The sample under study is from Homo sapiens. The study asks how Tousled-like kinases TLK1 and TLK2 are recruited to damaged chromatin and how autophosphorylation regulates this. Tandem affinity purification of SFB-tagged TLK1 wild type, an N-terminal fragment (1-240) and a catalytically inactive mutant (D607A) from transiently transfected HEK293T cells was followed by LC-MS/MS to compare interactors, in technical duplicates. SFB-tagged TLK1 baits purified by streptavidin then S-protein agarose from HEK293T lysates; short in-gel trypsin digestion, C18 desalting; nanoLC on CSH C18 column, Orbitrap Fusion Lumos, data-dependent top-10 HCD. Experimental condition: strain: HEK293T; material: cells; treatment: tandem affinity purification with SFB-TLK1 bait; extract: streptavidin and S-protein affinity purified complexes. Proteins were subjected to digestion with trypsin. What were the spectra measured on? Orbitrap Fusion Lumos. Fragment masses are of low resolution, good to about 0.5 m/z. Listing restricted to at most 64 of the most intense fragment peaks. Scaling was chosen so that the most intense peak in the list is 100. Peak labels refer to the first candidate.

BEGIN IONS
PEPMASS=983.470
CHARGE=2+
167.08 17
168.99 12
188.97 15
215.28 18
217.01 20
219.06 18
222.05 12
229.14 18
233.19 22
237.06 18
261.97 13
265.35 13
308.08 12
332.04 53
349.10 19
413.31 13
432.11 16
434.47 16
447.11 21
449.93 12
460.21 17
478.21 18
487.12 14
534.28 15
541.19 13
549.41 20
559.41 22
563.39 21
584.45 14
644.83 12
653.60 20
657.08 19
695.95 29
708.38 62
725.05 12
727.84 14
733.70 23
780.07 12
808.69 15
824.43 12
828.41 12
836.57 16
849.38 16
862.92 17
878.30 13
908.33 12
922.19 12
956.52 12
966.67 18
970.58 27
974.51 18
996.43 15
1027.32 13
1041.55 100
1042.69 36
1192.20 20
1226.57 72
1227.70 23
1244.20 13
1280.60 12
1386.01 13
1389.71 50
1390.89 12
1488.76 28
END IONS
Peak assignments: b4 349.10; y3 432.11; b5-H2O 460.21; b5 478.21; y5 708.38; y7 970.58; parent-H2O++ 974.51; b9 996.43; y8 1041.55; y8 13C 1042.69; y9 1226.57; y9 13C 1227.70; y10 1389.71; y10 13C 1390.89; y11 1488.76
Putative peptide: GGFSEVYK(cam)AFDLYEQR
Match confidence: medium
Other contenders: none